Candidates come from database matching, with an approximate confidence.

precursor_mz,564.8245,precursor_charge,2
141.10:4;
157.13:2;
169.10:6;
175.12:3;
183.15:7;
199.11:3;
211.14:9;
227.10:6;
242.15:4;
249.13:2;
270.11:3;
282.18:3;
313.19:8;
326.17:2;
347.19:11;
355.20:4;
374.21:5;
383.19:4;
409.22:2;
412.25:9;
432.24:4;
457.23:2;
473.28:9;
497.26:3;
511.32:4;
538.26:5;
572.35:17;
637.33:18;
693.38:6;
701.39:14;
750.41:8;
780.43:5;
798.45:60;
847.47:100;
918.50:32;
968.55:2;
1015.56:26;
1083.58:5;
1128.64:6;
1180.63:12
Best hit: IPAPIVEAYR [99%]
Mods: none
Molecular formula: C53H85N13O14
Monoisotopic mass: 1127.6339 Da
Mass error: +0.5 ppm
Explained intensity: 52%
Bonds covered: 8 of 9
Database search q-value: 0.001
Observed mass: 1127.634 Da
Annotated peaks:
141.10 int(PA-CO)
169.10 int(PA)
175.12 y1
183.15 a2
211.14 b2
282.18 b3
409.22 y3
538.26 y4
637.33 y5
750.41 y6
847.47 y7
918.50 y8
1015.56 y9
1128.64 prec

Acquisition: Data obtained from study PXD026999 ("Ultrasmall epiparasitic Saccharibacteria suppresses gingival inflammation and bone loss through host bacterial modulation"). Species of origin: Schaalia odontolytica. Sample conditions: material: cell wall; medium: brain heart infusion (BHI) broth; time: 24 h growth; extract: mutanolysin-released cell wall proteins. The proteins were cleaved with trypsin. The measurements were made on Orbitrap Fusion.